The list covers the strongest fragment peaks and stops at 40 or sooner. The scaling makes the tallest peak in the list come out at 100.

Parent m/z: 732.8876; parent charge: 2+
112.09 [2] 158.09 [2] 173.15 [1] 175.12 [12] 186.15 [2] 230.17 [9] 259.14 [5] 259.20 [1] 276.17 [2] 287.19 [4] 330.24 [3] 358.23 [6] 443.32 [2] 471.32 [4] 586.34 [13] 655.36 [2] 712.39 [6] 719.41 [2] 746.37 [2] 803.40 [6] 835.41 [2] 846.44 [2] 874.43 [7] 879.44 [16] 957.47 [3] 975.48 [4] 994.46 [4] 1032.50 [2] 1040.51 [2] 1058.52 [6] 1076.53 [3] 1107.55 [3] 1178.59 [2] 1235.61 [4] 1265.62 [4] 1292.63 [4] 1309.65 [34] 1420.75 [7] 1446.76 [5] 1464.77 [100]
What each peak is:
ion	m/z
y1 +R	175.12
y2 +T	276.17
y7	719.41
y8 +C(+57.02)	879.44
y9 +D	994.46
y10 +L	1107.55
y11 +A	1178.59
b1 +(+229.16)-G	287.19
b2 +A	358.23
b3 +L	471.32
b4 +D	586.34
b5 +C(+57.02)	746.37
b6 +G	803.40
b7 +A	874.43
b8 +T	975.48
b9 +T	1076.53
y1-NH3	158.09
y2-NH3	259.14
b8-H2O	957.47
b9-H2O	1058.52
a1	259.20
a2	330.24
a3	443.32
a7	846.44
prec	1464.77
Imm-R-NH3	112.09
intact tag	230.17
Possible sequences:
#1 (+229.16)-GALDC(+57.02)GATTITR | 0.99
Error: +0.1 ppm
Intensity explained: 75%
Bond coverage: 11 of 11
Protein: Malic enzyme (NAD-binding) (maeA, Q0K6Z3)
Protein positions: 345-356
Observed mass: 1463.761 Da
Order taken from the database: none

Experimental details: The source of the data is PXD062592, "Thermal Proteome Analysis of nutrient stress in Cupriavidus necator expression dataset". Sample organism: Cupriavidus necator H16. Experimental condition: strain: H16; material: cells. Proteolytic enzyme: trypsin. Which instrument? Q Exactive. Fragment peaks have been charge-reduced to 1+ wherever their charge could be determined.